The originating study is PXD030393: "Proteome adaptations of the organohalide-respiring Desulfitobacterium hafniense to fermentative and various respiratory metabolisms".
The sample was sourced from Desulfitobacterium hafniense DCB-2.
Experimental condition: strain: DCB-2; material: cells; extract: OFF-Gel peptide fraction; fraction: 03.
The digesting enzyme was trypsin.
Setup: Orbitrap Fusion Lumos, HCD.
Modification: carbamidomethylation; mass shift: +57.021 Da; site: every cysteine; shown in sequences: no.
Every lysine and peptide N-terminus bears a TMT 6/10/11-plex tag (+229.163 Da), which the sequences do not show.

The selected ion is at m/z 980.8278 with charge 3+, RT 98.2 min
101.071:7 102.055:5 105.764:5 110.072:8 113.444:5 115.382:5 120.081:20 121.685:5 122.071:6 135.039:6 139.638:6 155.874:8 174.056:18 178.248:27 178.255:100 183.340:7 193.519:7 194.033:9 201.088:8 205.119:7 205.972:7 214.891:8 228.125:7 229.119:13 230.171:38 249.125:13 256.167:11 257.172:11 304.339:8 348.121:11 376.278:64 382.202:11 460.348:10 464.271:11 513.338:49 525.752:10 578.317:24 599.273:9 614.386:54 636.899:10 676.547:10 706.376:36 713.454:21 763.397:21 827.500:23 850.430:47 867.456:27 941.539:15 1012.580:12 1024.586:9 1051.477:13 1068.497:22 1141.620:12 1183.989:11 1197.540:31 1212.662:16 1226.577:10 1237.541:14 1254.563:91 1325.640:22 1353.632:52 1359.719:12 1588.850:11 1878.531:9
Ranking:
#1 SFNQGSW(+31.99)EGVVEFAEANNVTHK - 0.90
Elemental formula: C124[13C]8H196N32[15N]2O42
Theoretical neutral mass: 2939.4455 Da
Precursor mass error: +5.4 ppm
Matched intensity: 67%
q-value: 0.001
Source protein: Basic membrane lipoprotein (Dhaf_2259, B8FSS9)
Location: 59-80
Protein's organism: Desulfitobacterium hafniense
Measured neutral mass: 2939.462 Da
Order not fixed by the main ion series: S1-F2, V11-E12
Assigned peaks: 376.278 = y1, 513.338 = y2, 257.172 = y2(2+), 614.386 = y3, 713.454 = y4, 827.500 = y5, 941.539 = y6, 1012.580 = y7, 1141.620 = y8, 1212.662 = y9, 1359.719 = y10, 464.271 = b2, 578.317 = b3, 706.376 = b4, 763.397 = b5, 850.430 = b6, 1068.497 = b7, 1197.540 = b8, 1254.563 = b9, 1353.632 = b10, 1051.477 = b7-NH3, 1237.541 = b9-NH3, 1226.577 = a9, 1325.640 = a10, 201.088 = internal AE, 229.119 = internal VE, 256.167 = internal GVV, 348.121 = internal W(+31.99)E, 101.071 = imm. Q, 102.055 = imm. E, 110.072 = imm. H, 120.081 = imm. F, 230.171 = whole tag